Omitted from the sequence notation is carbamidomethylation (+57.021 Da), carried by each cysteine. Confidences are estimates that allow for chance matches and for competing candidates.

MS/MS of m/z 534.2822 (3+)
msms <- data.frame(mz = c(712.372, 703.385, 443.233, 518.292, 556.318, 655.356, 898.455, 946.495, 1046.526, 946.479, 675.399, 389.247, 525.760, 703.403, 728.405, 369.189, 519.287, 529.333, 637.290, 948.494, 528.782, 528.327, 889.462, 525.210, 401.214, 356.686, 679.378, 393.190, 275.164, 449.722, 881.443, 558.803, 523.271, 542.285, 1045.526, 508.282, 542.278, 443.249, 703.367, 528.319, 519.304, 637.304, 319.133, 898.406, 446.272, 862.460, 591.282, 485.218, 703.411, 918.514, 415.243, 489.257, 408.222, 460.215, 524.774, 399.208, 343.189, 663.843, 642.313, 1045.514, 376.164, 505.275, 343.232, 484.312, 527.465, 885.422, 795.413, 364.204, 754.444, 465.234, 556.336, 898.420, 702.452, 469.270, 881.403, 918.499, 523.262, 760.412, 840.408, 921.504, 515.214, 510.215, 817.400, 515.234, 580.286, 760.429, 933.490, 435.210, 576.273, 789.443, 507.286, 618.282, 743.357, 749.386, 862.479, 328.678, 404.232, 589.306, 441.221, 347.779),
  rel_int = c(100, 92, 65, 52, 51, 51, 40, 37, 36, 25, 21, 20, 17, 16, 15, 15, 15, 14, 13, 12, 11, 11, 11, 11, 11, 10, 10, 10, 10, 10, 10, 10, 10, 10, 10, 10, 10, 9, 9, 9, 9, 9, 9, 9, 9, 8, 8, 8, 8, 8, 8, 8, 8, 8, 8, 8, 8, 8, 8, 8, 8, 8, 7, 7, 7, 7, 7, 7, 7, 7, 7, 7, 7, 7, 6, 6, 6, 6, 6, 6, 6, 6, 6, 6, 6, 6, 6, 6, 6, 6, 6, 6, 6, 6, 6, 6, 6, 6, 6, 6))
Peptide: RANTIFWGHELTR, 99%
Mods: none
Formula: C72H109N23O19
Theoretical neutral mass: 1599.8270 Da
Intensity explained: 46%
Bond coverage: 7 of 12
Protein match: Small ribosomal subunit protein eS1 (rps3ae, A0ABY6HJZ7)
Position in protein: 81-93
Organism: Candidatus Lokiarchaeum
Measured neutral mass: 1599.825 Da
Stretches of unproven order: R1-T4, L11-R13
Assigned peaks:
ion	m/z
y3	389.25
y4	518.29
y5	655.36
y6	712.37
y6(2+)	356.69
y7	898.46
y7(2+)	449.72
y8	1045.53
y8(2+)	523.26
b4	443.23
b5	556.32
b6	703.39
b7	889.46
b8	946.50
b9(2+)	542.28
y7-NH3	881.44
y7-NH3(2+)	441.22
b6-H2O(2+)	343.19
b8-NH3(2+)	465.23
a5	528.33

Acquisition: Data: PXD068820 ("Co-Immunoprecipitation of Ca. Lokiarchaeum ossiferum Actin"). Taxon: Candidatus Lokiarchaeum ossiferum. Digestion of the proteins employed trypsin. The instrument was timsTOF HT.